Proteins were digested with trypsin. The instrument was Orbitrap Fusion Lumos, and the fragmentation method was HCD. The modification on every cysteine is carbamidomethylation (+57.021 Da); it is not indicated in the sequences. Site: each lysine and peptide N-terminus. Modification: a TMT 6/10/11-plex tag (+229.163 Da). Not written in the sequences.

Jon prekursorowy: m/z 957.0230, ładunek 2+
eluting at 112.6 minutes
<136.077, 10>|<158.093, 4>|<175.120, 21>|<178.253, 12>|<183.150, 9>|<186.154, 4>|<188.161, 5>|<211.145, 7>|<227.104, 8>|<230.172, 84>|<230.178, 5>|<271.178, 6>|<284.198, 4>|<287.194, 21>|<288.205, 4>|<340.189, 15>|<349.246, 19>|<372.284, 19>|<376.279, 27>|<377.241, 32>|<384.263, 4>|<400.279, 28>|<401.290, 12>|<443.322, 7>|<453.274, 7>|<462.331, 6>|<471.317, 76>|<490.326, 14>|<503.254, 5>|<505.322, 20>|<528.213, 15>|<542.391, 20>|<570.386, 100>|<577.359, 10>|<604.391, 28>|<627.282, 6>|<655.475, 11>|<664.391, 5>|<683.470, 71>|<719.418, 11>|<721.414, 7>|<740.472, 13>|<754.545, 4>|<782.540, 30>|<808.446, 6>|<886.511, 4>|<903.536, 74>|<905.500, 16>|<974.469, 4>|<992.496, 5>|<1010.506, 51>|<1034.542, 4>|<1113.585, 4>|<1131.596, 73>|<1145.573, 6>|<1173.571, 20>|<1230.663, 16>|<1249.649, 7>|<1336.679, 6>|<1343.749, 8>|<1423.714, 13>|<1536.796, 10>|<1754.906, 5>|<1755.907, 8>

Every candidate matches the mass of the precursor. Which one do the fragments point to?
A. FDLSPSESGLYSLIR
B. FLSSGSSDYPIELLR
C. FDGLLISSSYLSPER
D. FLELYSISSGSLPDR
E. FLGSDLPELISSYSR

Candidate B: FLSSGSSDYPIELLR. Ion types: b and y; matched: 5 for A, 17 for B, 3 for C, 5 for D and 5 for E.

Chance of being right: 99%
Fragment ions: imm Y (136.077); y1-NH3 (158.093); y1 (175.120); tag ion (230.172); y2-NH3 (271.178); y2 (288.205); int. PIE (340.189); a1 (349.246); b1 (377.241); y3-NH3 (384.263); y3 (401.290); int. PIEL (453.274); a2 (462.331); b2 (490.326); int. YPIE (503.254); b3 (577.359); b4 (664.391); b5 (721.414); y6 (740.472); b6 (808.446); y7-NH3 (886.511); y7 (903.536); b8-H2O (992.496); b8 (1010.506); a9 (1145.573); b9 (1173.571); y11 (1249.649); y12 (1336.679); y13 (1423.714); y14 (1536.796)
Probably mixed in: GIAVIVPEWDVEK, 2+, precursor 957.07. Ions: y1 (376.279); b2 (400.279); b3 (471.317); y2 (505.322); b4 (570.386); y3 (604.391); b5 (683.470); y4 (719.418); b6 (782.540); y5 (905.500); y6 (1034.542); y7 (1131.596); y8 (1230.663); y9 (1343.749)